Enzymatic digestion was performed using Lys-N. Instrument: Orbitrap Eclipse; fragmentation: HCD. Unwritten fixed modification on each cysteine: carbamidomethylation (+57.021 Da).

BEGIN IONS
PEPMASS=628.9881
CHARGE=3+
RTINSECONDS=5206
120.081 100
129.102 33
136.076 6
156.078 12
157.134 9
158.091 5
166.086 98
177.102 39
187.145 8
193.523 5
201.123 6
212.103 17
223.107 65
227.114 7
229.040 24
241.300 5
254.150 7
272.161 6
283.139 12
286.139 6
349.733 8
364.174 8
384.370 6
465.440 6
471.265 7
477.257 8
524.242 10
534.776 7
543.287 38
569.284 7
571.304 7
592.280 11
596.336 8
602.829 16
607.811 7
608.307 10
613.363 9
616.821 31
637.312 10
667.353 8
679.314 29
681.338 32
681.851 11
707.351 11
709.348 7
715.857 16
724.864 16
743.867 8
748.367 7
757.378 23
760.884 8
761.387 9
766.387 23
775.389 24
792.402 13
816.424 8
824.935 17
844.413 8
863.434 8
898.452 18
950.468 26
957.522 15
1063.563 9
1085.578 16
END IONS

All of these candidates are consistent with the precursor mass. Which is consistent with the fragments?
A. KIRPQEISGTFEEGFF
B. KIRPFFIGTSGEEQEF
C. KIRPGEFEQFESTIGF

KIRPGEFEQFESTIGF, choice C.

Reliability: almost certain
Assigned peaks: {"immonium F": 120.08, "y1": 166.09, "y2": 223.11, "TIG-H2O internal": 254.15, "TIG internal": 272.16, "b9-NH3++": 534.78, "b9++": 543.29, "b10-H2O++": 607.81, "b10-NH3++": 608.31, "b10++": 616.82, "b11++": 681.34, "b12-H2O++": 715.86, "b12++": 724.86, "b13-H2O++": 766.39, "b13++": 775.39, "b8": 957.52, "b9": 1085.58}
Probably mixed in: KKVADALTNAVAHVDDM[+15.9949]PNALSALSDLHAH, 5+, precursor 628.92. Ions: y1 156.08, y2 227.11, y3 364.17, y4 477.26, y5 592.28, b6 613.36, y6 679.31, y7 792.40, y8 863.43, y9 950.47